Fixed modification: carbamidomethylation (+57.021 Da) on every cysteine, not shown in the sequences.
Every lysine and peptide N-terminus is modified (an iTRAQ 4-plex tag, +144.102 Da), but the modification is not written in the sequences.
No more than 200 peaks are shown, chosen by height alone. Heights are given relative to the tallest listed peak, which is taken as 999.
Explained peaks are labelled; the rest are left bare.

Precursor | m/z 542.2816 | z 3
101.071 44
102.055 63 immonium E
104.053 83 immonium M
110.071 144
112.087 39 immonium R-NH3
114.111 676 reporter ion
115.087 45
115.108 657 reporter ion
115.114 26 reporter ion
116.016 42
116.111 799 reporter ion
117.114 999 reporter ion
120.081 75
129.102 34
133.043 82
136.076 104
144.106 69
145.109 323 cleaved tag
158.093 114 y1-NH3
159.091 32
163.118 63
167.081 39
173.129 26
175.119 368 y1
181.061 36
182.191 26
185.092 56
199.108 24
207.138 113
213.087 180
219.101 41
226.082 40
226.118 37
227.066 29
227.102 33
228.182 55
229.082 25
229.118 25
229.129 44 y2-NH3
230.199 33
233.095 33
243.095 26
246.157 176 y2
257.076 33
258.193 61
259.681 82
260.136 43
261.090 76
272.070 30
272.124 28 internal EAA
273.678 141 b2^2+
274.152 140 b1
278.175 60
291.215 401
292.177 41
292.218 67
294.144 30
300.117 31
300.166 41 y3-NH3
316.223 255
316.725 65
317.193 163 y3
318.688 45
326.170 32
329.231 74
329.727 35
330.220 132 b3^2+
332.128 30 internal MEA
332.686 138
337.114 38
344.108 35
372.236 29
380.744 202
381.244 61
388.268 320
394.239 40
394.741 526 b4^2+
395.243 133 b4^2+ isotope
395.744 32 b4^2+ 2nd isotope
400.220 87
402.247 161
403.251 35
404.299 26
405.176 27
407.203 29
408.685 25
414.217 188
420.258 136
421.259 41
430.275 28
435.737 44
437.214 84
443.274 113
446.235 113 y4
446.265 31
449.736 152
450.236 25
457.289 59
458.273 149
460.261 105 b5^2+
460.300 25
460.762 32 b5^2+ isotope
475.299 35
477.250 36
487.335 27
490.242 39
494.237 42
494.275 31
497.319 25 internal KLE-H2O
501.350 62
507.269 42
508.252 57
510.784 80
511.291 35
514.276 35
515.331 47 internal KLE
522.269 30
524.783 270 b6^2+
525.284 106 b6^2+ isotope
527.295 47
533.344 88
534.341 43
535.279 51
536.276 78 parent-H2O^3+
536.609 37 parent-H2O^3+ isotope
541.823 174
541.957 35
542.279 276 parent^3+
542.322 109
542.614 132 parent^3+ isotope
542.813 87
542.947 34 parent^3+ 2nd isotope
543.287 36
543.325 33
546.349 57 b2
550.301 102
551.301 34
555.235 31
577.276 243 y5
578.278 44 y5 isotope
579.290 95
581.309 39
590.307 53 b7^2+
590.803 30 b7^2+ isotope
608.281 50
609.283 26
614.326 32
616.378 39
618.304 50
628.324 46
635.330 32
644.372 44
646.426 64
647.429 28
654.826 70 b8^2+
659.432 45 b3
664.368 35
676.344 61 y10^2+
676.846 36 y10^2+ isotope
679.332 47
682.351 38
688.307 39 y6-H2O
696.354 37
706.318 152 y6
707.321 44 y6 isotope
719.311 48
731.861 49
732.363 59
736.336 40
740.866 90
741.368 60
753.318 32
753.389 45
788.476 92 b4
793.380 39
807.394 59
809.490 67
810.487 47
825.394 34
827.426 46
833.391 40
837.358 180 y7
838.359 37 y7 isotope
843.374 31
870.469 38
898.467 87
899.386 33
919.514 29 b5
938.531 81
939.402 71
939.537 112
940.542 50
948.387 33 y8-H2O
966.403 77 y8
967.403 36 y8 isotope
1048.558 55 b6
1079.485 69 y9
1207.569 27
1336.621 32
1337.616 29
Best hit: EKLEMEMEAAR
Probability: 99%
Molecular formula: C62[13C]6H117N17[15N]2O22S2; Error: +1.6 ppm; Explained intensity: 49%; Backbone bonds with an ion: 10 of 10; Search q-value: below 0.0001; Protein match: Non-POU domain-containing octamer-binding protein (Nono, Q99K48); Protein's organism: Mus musculus; Order not fixed by the main ion series: none

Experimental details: The sample comes from Mus musculus. Conditions of this sample: material: sperm; itraq mix: Cmtm4 knockout and wild type. Proteins were digested with trypsin. Spectrometer: Q Exactive.